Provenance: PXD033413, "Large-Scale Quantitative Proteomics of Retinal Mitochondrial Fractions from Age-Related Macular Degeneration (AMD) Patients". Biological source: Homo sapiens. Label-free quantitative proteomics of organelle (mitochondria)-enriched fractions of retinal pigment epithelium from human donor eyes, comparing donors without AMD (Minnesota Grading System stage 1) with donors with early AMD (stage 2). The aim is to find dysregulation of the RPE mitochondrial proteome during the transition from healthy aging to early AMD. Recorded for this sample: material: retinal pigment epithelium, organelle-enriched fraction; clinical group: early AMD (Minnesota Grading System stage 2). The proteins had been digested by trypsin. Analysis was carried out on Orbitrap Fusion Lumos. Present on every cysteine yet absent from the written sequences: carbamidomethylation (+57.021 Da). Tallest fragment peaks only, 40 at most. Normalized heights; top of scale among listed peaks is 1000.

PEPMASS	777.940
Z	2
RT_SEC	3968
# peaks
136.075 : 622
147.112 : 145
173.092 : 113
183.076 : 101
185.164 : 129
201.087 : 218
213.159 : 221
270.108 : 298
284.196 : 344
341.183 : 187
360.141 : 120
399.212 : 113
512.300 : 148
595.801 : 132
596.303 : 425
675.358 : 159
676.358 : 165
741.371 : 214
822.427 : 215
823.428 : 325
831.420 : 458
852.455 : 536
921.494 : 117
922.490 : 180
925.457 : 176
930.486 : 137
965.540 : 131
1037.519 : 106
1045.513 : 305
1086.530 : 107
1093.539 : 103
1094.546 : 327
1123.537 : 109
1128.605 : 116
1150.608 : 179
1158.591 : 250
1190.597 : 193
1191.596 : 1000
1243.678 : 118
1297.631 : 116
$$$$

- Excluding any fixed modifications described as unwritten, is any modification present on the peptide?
  No modification to report.

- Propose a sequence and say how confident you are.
  VLALLDVPDKSQEK
Assignment confidence: 0.99

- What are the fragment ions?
  147.11 (y1), 185.16 (a2), 213.16 (b2), 284.20 (b3), 341.18 (internal PDK), 831.42 (y7), 930.49 (y8), 1045.51 (y9), 1158.59 (y10)

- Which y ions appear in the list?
  y1, y7, y8, y9 and y10.

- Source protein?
  Golgi-resident adenosine 3',5'-bisphosphate 3'-phosphatase (BPNT2, Q9NX62), residues 273 to 286.